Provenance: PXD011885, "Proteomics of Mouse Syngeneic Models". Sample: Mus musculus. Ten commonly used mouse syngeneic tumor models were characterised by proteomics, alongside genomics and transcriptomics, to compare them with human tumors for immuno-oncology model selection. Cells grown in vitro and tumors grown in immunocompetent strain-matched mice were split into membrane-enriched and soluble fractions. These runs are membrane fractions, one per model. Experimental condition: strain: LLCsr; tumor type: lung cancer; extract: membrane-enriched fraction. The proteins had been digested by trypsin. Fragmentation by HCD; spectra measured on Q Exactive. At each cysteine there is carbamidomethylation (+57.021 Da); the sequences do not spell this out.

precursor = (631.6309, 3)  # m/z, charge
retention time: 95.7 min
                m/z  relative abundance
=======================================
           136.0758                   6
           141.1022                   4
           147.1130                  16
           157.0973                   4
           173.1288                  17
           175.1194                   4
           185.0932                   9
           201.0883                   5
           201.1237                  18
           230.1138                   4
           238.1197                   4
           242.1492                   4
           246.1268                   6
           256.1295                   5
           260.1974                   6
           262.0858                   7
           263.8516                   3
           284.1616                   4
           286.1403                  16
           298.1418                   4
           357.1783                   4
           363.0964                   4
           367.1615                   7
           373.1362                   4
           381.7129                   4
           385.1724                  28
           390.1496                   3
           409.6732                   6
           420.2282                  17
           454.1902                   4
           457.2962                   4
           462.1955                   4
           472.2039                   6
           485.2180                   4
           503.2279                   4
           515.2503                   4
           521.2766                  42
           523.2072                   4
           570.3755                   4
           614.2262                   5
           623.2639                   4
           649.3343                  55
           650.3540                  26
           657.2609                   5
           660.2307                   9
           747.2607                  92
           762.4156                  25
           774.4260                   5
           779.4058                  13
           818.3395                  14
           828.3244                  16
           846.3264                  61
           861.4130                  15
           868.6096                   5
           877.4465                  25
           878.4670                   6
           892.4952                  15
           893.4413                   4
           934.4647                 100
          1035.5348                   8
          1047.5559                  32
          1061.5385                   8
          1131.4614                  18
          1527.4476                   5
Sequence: SPAESCDVLGDIQTCIK (prob. 99%)
Calculated mass: 1891.8656 Da
Precursor error: +2.8 ppm
Matched intensity: 75%
Cleavages seen: 14 of 16
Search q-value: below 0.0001
Protein: Myb-binding protein 1A (Mybbp1a, Q7TPV4)
Neutral mass: 1891.871 Da
Order not fixed by the main ion series: S1-P2, C6-D7
Ion assignments: y1 (147.1130), a2 (157.0973), b2 (185.0932), internal-AE (201.0883), internal-QT (230.1138), b3-H2O (238.1197), internal-IQ (242.1492), b3 (256.1295), y2 (260.1974), internal-TC (262.0858), internal-LGD (286.1403), internal-PAE (298.1418), a4 (357.1783), internal-SCD (363.0964), b4-H2O (367.1615), y6 2+ (381.7129), b4 (385.1724), y3 (420.2282), b5-H2O (454.1902), b5 (472.2039), internal-IQTC (503.2279), y4 (521.2766), b6-H2O (614.2262), y5 (649.3343), internal-PAESCD (660.2307), b7 (747.2607), y6 (762.4156), a8 (818.3395), b8-H2O (828.3244), b8 (846.3264), y7 (877.4465), y8 (934.4647), y9 (1047.5559), b11 (1131.4614)